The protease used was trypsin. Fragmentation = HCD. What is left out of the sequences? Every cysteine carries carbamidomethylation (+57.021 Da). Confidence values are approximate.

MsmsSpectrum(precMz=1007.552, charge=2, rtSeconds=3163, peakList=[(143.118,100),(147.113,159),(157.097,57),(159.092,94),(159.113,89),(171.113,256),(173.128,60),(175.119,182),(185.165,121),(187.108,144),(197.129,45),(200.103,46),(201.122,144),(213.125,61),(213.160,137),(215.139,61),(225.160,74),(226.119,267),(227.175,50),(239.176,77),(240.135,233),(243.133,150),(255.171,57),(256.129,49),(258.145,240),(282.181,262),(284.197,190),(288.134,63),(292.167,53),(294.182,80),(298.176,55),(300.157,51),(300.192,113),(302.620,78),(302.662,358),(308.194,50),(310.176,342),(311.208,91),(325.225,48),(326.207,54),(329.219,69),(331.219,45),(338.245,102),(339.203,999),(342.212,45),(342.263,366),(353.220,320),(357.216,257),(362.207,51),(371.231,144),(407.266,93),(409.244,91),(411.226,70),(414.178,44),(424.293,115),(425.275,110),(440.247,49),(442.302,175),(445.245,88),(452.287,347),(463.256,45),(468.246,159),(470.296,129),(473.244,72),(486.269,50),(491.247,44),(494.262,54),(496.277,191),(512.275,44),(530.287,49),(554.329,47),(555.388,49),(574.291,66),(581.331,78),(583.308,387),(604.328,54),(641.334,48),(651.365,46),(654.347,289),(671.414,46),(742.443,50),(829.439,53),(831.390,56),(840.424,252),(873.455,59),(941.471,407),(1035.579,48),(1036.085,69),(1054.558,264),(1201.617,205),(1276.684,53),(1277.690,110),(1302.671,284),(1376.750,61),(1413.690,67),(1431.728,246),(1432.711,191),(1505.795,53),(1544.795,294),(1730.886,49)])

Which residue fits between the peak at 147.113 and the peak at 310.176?
The difference is 163.063, which corresponds to tyrosine (Y), residue mass 163.063.

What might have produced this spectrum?
IGLSVLETFLTWASSVYK
Probability correct: 99%

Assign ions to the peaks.
a2 = 143.12; y1 = 147.11; imm. W = 159.09; b2 = 171.11; internal-GLS-H2O = 240.14; internal-GLS = 258.15; internal-LSV-H2O = 282.18; b3 = 284.20; y2-H2O = 292.17; internal-LSV = 300.19; y2 = 310.18; b4-H2O = 353.22; internal-GLSV = 357.22; internal-TFL = 362.21; b4 = 371.23; y3 = 409.24; a5 = 442.30; b5-H2O = 452.29; internal-TFLT = 463.26; b5 = 470.30; internal-LETF = 491.25; y4 = 496.28; y5 = 583.31; y6 = 654.35; y7 = 840.42; y8 = 941.47; y9 = 1054.56; y10 = 1201.62; y11 = 1302.67; y12-H2O = 1413.69; y12 = 1431.73; y13 = 1544.80; y15 = 1730.89

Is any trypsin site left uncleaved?
Zero missed sites.

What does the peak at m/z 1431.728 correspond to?
Peak m/z 1431.728 -> y12: the last 12 residues (ETFLTWASSVYK), charge 1+.